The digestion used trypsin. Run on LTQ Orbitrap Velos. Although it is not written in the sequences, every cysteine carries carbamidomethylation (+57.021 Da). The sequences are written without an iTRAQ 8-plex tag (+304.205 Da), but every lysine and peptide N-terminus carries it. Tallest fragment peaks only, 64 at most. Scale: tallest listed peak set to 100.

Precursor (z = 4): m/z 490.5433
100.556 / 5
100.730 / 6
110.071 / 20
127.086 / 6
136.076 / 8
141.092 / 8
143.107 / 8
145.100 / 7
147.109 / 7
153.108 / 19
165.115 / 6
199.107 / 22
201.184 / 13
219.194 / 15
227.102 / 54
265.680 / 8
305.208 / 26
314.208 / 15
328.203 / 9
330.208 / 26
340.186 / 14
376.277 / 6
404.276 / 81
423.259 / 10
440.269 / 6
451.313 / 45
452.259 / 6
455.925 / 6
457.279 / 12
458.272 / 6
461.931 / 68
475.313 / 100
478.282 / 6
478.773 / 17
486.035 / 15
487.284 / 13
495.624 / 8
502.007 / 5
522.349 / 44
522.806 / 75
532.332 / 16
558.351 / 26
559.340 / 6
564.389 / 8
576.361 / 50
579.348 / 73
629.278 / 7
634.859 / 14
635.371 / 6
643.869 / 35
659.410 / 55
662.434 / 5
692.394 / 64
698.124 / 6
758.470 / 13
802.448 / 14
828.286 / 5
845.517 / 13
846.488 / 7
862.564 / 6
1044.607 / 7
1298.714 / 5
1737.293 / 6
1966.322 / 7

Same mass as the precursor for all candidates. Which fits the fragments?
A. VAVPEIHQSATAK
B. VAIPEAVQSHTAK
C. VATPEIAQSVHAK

C fits best.

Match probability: 99%
Identified fragments: imm(H) at 110.071, internal-TP at 199.107, internal-PE at 227.102, intact tag at 305.208, y3++ at 330.208, internal-PEI at 340.186, a1 at 376.277, b1 at 404.276, y5++ at 423.259, y1 at 451.313, y10+++ at 461.931, b2 at 475.313, y6-H2O++ at 478.282, y6-NH3++ at 478.773, p-H2O++++ at 486.035, y6++ at 487.284, y11+++ at 495.624, y2 at 522.349, y7++ at 522.806, b3-H2O at 558.351, b3 at 576.361, y8++ at 579.348, y9-H2O++ at 634.859, y9++ at 643.869, y3 at 659.410, y10++ at 692.394, y4 at 758.470, b5 at 802.448, y5 at 845.517, y7 at 1044.607